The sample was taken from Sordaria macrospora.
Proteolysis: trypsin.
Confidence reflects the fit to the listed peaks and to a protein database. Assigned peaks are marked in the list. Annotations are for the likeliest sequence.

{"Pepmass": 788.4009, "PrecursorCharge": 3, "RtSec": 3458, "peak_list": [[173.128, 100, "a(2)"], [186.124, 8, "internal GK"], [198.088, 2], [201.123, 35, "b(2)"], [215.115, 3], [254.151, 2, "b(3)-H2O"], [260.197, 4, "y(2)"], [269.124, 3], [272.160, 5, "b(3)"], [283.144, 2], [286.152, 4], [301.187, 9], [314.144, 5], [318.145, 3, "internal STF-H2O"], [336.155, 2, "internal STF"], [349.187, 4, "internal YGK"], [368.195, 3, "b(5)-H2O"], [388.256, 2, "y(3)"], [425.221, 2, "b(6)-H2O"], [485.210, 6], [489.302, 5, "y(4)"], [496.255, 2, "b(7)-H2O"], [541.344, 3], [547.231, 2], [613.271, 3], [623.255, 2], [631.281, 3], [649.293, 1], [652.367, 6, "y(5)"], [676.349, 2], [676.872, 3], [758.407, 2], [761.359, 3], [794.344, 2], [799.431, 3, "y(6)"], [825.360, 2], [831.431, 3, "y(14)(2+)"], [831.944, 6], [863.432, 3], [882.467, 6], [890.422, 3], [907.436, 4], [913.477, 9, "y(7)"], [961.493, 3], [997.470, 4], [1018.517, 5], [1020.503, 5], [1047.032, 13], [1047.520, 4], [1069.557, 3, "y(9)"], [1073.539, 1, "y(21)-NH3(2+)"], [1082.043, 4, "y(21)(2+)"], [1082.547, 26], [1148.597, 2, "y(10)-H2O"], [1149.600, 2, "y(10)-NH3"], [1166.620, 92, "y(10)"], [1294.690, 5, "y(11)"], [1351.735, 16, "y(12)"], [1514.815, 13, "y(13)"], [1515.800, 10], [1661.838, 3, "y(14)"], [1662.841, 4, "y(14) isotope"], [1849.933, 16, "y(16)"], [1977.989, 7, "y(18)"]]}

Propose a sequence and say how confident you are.
#1 SIAGGGASTFYGKPGVNFYTQLK (0.90)